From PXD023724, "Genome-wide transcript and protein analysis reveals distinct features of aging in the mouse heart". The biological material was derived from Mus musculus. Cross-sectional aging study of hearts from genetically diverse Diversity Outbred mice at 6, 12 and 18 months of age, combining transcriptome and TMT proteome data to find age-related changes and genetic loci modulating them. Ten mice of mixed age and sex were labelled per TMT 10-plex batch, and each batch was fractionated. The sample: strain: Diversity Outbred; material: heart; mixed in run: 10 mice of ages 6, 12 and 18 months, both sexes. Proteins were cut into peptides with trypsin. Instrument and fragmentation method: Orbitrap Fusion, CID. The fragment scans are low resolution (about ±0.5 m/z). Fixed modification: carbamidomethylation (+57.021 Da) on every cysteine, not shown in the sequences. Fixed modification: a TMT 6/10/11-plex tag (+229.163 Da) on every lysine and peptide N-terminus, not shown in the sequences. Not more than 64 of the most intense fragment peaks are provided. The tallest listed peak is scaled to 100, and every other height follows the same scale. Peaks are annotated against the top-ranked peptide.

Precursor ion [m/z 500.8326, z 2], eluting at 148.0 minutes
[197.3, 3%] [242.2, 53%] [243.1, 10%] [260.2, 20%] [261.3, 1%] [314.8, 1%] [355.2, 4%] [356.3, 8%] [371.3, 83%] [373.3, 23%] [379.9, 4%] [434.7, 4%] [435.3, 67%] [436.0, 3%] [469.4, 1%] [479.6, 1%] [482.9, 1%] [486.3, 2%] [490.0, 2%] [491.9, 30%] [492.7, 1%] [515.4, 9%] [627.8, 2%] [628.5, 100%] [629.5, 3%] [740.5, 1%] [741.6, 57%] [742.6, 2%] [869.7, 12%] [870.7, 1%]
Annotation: 260.2 [y2], 373.3 [y3], 486.3 [y4], 515.4 [b3], 628.5 [b4], 741.6 [b5], 869.7 [b6], 242.2 [y2-H2O], 355.2 [y3-H2O], 356.3 [y3-NH3], 491.9 [parent-H2O++], 629.5 [b4 isotope], 742.6 [b5 isotope], 870.7 [b6 isotope]
Best hit: ATLILQI
Posterior probability: 0.98
Formula: C44[13C]4H86N9[15N]O12
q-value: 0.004
Precursor neutral mass: 999.651 Da
Termini: one end was not made by the enzyme